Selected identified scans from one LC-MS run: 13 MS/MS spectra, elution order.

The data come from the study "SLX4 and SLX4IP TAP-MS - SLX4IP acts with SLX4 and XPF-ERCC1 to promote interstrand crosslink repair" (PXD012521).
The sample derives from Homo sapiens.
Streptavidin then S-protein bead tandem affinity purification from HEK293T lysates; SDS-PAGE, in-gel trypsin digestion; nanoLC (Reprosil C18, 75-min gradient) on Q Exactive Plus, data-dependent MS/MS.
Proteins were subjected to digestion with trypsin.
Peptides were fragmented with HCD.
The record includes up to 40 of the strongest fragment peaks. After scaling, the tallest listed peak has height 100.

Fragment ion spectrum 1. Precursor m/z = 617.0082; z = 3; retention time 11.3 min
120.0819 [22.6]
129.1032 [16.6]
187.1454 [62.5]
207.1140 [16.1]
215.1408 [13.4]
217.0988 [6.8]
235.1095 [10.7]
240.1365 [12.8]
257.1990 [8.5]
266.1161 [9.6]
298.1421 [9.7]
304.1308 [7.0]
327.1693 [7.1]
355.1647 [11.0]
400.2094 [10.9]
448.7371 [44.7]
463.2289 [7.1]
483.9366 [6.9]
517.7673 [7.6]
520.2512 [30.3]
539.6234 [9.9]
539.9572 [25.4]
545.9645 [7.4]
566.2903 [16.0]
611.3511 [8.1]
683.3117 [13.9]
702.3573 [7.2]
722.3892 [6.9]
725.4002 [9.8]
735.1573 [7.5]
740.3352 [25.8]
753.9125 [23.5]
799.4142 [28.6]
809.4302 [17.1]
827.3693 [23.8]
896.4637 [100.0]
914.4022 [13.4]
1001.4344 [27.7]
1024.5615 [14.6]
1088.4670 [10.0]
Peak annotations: y7 (702.36) | y8 (799.41) | y8²⁺ (400.21) | y9 (896.46) | y9²⁺ (448.74) | y10 (1024.56) | y14²⁺ (725.40) | b2 (215.14) | b15²⁺ (753.91) | y16-NH3²⁺ (809.43) | a2 (187.15) | int KK (257.20) | int PAE (298.14) | int GPAE (355.16)
Candidate sequences: {"TLQGPAEKKPPSGSQAPR": "good"}
Modified residues: none
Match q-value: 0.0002
Protein: Structure-specific endonuclease subunit SLX4 (SLX4, Q8IY92)
Residues: 102-119
Taxon: Homo sapiens

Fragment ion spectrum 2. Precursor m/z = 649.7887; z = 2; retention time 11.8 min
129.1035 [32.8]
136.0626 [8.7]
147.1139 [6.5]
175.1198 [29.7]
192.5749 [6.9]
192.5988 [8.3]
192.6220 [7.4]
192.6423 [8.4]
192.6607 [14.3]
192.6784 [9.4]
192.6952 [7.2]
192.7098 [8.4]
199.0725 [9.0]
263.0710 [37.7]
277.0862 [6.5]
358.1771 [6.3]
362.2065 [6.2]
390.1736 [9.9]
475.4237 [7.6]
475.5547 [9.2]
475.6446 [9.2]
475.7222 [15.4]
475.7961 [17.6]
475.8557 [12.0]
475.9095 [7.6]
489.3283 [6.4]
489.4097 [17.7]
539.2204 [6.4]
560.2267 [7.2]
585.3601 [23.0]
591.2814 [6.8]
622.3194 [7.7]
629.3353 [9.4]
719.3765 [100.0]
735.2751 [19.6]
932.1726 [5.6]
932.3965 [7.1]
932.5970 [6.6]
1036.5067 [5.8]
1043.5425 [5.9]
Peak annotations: y1 (147.11) | y3 (362.21) | y5 (622.32) | y6 (719.38) | y9 (1036.51) | b2 (263.07) | y1-H2O (129.10) | b2-CH4SO (199.07) | int PPY (358.18)
Candidate sequences: {"M(ox)DSTEPPYSQK": "firm"}
Modified residues: oxidation on M1
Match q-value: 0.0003

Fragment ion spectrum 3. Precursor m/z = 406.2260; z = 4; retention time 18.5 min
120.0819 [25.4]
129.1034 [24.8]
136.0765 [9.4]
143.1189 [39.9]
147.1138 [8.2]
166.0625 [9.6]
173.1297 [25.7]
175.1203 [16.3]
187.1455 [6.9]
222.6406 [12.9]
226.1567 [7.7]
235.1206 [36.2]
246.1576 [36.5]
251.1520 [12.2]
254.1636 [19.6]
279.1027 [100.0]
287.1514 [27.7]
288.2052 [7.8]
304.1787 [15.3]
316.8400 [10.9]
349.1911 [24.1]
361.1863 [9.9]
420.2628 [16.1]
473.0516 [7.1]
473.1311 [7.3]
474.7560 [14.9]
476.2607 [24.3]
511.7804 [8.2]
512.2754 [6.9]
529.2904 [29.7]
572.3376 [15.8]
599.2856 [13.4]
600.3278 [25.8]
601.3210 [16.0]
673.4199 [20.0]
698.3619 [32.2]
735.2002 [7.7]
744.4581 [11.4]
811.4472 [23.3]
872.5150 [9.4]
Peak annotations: y1 (147.11) | y5 (529.29) | y6 (600.33) | y7²⁺ (349.19) | b9²⁺ (511.78) | y5-NH3 (512.28)
Candidate sequences: {"ELQNRRAGPATSPPK": "good"}
Modified residues: none
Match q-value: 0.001
Protein: Nucleolar pre-ribosomal-associated protein 1 (URB1, O60287)
Residues: 1086-1100
Taxon: Homo sapiens

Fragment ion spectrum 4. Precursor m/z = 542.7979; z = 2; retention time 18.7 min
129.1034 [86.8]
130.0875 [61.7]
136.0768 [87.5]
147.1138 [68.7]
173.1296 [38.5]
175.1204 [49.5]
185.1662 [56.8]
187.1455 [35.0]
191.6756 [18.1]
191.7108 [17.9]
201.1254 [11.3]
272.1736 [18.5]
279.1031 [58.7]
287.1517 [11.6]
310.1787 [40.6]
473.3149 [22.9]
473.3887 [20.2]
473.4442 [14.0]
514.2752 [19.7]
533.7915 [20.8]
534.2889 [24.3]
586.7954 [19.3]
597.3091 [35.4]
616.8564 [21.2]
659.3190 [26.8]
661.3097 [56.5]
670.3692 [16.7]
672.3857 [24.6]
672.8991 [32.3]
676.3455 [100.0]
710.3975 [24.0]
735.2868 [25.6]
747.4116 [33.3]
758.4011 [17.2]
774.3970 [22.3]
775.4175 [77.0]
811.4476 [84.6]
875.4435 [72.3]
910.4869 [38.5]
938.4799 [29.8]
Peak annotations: y1 (147.11) | y2 (310.18) | b5 (676.35) | b6 (775.42) | b7 (938.48) | y1-H2O (129.10) | y1-NH3 (130.09) | b5-NH3 (659.32) | a7 (910.49) | parent-H2O²⁺ (533.79) | parent-NH3²⁺ (534.29) | Imm-Y (136.08)
Candidate sequences: {"QYRVEVYK": "good"}
Modified residues: none
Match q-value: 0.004
Protein: DNA mismatch repair protein Msh2 (MSH2, P43246)
Residues: 97-104
Taxon: Homo sapiens

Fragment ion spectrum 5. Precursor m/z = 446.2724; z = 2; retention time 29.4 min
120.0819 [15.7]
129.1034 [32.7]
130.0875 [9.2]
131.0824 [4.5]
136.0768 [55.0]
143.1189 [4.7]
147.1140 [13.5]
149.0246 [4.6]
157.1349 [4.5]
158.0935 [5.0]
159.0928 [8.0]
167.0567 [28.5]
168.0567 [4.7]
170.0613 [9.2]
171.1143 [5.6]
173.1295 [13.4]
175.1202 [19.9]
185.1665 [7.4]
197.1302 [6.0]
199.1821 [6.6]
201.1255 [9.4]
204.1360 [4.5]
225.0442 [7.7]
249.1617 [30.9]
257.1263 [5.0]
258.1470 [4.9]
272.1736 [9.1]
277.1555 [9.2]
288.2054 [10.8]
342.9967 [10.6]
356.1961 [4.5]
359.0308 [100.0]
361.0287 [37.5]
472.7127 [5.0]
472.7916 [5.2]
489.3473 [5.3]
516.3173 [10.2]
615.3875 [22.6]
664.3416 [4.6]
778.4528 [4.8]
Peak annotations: y1 (147.11) | y5 (516.32) | y6 (615.39) | b2 (277.16) | y1-H2O (129.10) | y1-NH3 (130.09) | a2 (249.16) | int AAN (257.13) | Imm-Y (136.08)
Candidate sequences: {"YLVAANLK": "good"}
Modified residues: none
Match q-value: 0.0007
Protein: DNA topoisomerase 2-binding protein 1 (TOPBP1, Q92547)
Residues: 156-163
Taxon: Homo sapiens

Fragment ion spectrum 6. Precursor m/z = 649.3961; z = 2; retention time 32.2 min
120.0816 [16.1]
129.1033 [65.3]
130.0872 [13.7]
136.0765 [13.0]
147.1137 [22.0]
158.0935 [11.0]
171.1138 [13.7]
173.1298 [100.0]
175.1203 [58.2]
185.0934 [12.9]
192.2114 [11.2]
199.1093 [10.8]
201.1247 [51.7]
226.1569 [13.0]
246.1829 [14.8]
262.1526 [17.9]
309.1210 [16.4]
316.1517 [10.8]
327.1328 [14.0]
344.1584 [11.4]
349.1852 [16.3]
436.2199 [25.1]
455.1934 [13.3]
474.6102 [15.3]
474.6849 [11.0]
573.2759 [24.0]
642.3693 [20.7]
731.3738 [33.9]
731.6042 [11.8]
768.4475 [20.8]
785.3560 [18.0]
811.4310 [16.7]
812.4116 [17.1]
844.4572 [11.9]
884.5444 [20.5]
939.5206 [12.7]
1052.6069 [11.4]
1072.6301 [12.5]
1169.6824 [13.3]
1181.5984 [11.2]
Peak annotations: y1 (147.11) | y2 (246.18) | y8 (884.54) | y10 (1072.63) | y11 (1169.68) | b2 (226.16) | b9 (939.52) | b10 (1052.61) | y1-H2O (129.10) | y1-NH3 (130.09)
Candidate sequences: {"KPSTPLSEVIVK": "firm"}
Modified residues: none
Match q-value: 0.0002
Protein: DNA topoisomerase 2-binding protein 1 (TOPBP1, Q92547)
Residues: 858-869
Taxon: Homo sapiens

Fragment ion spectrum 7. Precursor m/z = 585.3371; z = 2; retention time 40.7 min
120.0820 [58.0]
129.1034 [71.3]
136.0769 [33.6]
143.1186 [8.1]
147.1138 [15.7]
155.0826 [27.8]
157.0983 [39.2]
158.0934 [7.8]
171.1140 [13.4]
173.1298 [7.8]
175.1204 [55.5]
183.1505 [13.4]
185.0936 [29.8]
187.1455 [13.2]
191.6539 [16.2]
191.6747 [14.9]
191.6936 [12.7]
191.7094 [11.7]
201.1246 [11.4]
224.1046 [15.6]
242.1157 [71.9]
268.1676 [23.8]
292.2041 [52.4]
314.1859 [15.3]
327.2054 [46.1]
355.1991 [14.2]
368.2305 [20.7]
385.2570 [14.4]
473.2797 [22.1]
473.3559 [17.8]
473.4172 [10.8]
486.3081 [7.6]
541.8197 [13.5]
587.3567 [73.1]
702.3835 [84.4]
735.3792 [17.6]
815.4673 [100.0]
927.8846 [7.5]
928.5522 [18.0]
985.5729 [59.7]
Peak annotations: y1 (175.12) | y3 (385.26) | y4 (486.31) | y5 (587.36) | y6 (702.38) | y7 (815.47) | y8 (928.55) | y9 (985.57) | y10²⁺ (541.82) | b2 (185.09) | b3 (242.12) | b4 (355.20) | y1-NH3 (158.09) | y3-NH3 (368.23) | b3-H2O (224.10) | a2 (157.10) | a4 (327.21) | int GL-CO (143.12) | int PG (155.08) | int GL (171.11) | int PGL (268.17)
Candidate sequences: {"SPGLLDTTPIR": "firm"}
Modified residues: none
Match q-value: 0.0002
Protein: Structure-specific endonuclease subunit SLX4 (SLX4, Q8IY92)
Residues: 1469-1479
Taxon: Homo sapiens

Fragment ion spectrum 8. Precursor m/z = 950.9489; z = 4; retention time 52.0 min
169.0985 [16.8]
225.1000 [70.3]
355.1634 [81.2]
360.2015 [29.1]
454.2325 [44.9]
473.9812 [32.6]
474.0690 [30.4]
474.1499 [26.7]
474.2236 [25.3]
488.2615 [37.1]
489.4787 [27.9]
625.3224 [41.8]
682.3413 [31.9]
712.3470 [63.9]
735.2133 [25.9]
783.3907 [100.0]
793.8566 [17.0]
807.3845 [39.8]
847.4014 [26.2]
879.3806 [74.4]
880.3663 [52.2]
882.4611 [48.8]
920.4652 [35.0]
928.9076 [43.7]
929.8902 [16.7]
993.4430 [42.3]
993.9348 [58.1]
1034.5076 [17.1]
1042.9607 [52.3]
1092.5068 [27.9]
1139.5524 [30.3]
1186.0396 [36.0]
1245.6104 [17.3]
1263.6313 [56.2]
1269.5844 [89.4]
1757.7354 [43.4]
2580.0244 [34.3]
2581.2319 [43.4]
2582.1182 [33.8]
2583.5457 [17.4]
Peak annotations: y3 (360.20) | y4 (488.26) | y5 (625.32) | y6 (712.35) | y7 (783.39) | y8 (882.46) | y10 (1139.55) | y16 (1757.74) | y16²⁺ (879.38) | y17²⁺ (928.91) | y18²⁺ (993.44) | y19²⁺ (1042.96) | y20²⁺ (1092.51) | y24²⁺ (1269.58) | b2 (225.10) | b8 (807.38) | b9 (920.47) | b10 (1034.51) | b12 (1263.63) | b12-H2O (1245.61) | int PA (169.10) | int PAGE (355.16) | int PAGEV (454.23)
Candidate sequences: {"HSPPGPSFLNQTPAGEVVEVGDSDDEQEVASHQANR": "good"}
Modified residues: none
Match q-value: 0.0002
Protein: Structure-specific endonuclease subunit SLX4 (SLX4, Q8IY92)
Residues: 1376-1411
Taxon: Homo sapiens

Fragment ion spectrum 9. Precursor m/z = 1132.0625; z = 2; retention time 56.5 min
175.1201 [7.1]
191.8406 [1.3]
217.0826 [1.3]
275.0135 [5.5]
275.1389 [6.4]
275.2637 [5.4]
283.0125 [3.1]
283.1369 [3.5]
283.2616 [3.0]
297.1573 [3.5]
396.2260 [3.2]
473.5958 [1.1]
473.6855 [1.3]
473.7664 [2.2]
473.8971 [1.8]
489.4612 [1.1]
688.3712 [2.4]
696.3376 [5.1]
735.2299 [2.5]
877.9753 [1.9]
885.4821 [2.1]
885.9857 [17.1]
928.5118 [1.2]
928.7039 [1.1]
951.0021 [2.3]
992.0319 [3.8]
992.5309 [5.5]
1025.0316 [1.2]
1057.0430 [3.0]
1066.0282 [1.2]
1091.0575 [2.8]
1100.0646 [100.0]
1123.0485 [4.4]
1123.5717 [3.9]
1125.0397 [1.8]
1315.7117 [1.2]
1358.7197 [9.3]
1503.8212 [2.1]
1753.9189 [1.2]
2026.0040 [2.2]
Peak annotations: y1 (175.12) | y6 (696.34) | y12²⁺ (688.37) | y17²⁺ (885.99) | b2 (217.08) | y12-NH3 (1358.72) | y17-NH3 (1753.92) | parent-CH4SO²⁺ (1100.06) | parent-H2O²⁺ (1123.05) | int PGAA (297.16) | int PGAAV (396.23)
Candidate sequences: {"SEM(ox)EPGAAVPALRLESAFSER": "good"}
Modified residues: oxidation on M3
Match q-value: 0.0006
Protein: Structure-specific endonuclease subunit SLX4 (SLX4, Q8IY92)
Residues: 430-450
Taxon: Homo sapiens

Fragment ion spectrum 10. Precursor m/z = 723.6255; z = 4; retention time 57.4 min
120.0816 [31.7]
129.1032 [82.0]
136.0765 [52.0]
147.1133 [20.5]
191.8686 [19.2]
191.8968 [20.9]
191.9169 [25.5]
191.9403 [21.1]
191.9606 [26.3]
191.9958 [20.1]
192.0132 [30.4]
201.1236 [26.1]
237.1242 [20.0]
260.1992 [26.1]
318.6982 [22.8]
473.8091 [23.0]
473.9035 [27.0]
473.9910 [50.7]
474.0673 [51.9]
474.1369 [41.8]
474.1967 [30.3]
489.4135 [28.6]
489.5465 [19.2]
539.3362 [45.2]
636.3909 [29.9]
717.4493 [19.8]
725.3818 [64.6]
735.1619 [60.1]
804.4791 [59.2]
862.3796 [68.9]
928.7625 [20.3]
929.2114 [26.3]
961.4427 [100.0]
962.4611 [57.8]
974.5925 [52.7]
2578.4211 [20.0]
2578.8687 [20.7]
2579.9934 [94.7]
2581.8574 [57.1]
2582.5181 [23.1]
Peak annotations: y1 (147.11) | y2 (260.20) | y7 (717.45) | y8 (804.48) | y10 (974.59) | b8 (862.38) | b9 (961.44) | y1-H2O (129.10)
Candidate sequences: {"KGEQM(ox)NSAVLPEM(ox)ENQVAVSSLSAVIK": "good"}
Modified residues: oxidation on M5 and oxidation on M13
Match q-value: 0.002
Protein: DNA mismatch repair protein Msh2 (MSH2, P43246)
Residues: 249-275
Taxon: Homo sapiens

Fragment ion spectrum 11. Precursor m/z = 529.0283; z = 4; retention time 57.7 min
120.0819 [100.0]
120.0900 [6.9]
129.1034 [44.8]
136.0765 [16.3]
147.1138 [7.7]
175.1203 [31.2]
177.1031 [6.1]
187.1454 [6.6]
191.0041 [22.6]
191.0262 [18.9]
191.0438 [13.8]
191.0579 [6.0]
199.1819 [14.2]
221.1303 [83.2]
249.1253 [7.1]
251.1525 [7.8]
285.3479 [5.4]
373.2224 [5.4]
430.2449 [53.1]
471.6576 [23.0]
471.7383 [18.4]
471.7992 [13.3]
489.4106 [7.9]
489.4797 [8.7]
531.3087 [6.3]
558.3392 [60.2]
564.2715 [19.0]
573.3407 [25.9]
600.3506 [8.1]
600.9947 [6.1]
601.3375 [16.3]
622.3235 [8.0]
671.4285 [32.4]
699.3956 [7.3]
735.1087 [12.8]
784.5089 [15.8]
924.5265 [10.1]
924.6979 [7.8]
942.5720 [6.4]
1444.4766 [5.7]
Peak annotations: y1 (175.12) | y3 (373.22) | y4 (430.24) | y5 (558.34) | y6 (671.43) | y7 (784.51) | y9 (942.57) | y9²⁺ (471.80) | y16³⁺ (622.32) | b2 (249.13) | a2 (221.13) | Imm-F (120.08)
Candidate sequences: {"TFEDRM(ox)DLFSALIKGPTR": "good"}
Modified residues: oxidation on M6
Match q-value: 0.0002
Protein: (E3-independent) E2 ubiquitin-conjugating enzyme (UBE2O, Q9C0C9)
Residues: 977-994
Taxon: Homo sapiens

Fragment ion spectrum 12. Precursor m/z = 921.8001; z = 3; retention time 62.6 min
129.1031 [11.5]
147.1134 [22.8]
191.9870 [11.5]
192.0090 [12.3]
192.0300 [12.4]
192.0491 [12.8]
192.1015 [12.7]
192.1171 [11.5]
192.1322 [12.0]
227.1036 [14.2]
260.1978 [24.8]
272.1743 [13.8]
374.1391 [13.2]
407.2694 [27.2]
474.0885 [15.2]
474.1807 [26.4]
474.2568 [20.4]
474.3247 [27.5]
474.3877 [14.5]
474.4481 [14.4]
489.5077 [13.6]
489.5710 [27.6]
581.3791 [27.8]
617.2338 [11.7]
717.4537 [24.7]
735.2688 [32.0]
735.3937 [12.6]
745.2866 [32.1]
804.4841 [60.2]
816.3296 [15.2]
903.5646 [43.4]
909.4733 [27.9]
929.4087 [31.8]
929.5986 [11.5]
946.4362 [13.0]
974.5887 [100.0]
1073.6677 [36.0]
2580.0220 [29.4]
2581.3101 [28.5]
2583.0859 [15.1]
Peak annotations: y1 (147.11) | y2 (260.20) | y7 (717.45) | y8 (804.48) | y9 (903.56) | y10 (974.59) | y11 (1073.67) | y17²⁺ (909.47) | b9 (946.44) | y1-H2O (129.10) | b8-NH3 (816.33) | b9-NH3 (929.41) | int PE (227.10) | int PEM(ox) (374.14) | int PEM(ox)ENQ (745.29)
Candidate sequences: {"GEQM(ox)NSAVLPEM(ox)ENQVAVSSLSAVIK": "good"}
Modified residues: oxidation on M4 and oxidation on M12
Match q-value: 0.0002
Protein: DNA mismatch repair protein Msh2 (MSH2, P43246)
Residues: 250-275
Taxon: Homo sapiens

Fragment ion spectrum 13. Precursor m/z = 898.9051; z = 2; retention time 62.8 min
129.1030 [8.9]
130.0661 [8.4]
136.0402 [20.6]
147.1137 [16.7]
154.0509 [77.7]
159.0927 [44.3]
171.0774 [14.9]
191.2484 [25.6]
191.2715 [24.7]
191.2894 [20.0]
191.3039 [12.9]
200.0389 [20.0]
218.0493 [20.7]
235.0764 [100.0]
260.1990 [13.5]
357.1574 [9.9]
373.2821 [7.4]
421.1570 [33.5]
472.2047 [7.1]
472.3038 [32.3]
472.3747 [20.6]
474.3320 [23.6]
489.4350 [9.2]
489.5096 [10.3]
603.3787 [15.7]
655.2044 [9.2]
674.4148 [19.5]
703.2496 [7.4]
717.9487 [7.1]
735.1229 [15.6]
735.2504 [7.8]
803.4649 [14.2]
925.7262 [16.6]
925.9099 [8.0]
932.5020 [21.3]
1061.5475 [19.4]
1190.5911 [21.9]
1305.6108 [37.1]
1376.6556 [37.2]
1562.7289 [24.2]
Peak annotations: y1 (147.11) | y2 (260.20) | y3 (373.28) | y4 (474.33) | y5 (603.38) | y6 (674.41) | y7 (803.46) | y8 (932.50) | y9 (1061.55) | y10 (1190.59) | y11 (1305.61) | y12 (1376.66) | y13 (1562.73) | b2 (235.08) | b3 (421.16) | y1-H2O (129.10) | b2-CH4SO (171.08) | b3-CH4SO (357.16) | Imm-W (159.09)
Candidate sequences: {"SM(ox)WADEEEEAETLLK": "firm"}
Modified residues: oxidation on M2
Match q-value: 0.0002
Protein: Structure-specific endonuclease subunit SLX4 (SLX4, Q8IY92)
Residues: 821-835
Taxon: Homo sapiens